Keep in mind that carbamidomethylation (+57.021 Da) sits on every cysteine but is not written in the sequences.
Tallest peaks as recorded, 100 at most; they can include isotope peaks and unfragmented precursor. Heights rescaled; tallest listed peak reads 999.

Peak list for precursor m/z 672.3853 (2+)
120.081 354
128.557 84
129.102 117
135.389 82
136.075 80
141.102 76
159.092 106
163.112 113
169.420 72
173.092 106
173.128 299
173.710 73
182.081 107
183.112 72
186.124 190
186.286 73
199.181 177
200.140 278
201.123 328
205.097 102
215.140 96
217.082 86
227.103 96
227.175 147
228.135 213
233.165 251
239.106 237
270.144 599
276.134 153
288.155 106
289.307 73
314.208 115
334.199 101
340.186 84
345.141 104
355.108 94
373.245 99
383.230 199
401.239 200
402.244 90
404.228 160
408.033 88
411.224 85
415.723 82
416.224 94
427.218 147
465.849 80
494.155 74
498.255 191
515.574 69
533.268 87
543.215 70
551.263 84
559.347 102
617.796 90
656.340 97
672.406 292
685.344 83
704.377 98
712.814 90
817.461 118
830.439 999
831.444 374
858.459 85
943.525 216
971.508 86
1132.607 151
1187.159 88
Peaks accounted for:
y1-H2O	129.10
immonium W	159.09
a2	173.13
b2-H2O	183.11
b2	201.12
b3-H2O	270.14
b3	288.16
int(SLL)	314.21
a4	373.25
b4-H2O	383.23
b4	401.24
b4 isotope	402.24
y3	404.23
y7 2+	415.72
int(PSLE)	427.22
int(PSLEA)	498.26
y4	533.27
y7	830.44
y7 isotope	831.44
y8	943.53
Peptide matches: {"ISSLLPSLEAWK": "99%"}
Modified residues: none; Monoisotopic mass: 1342.7497 Da; Explained intensity: 44%; Backbone bonds with an ion: 6 of 11; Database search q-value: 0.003; Protein: D-3-phosphoglycerate dehydrogenase (PHGDH, O43175); Organism: Homo sapiens

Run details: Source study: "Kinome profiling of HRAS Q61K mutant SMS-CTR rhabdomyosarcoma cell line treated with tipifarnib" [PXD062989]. The sample was taken from Homo sapiens. Sample details: strain: SMS-CTR; material: rhabdomyosarcoma cell line; genotype: HRAS Q61K mutant; extract: multiplexed kinase inhibitor bead enrichment. Protein digestion was performed with trypsin. Instrument: Q Exactive HF (fragmentation by HCD).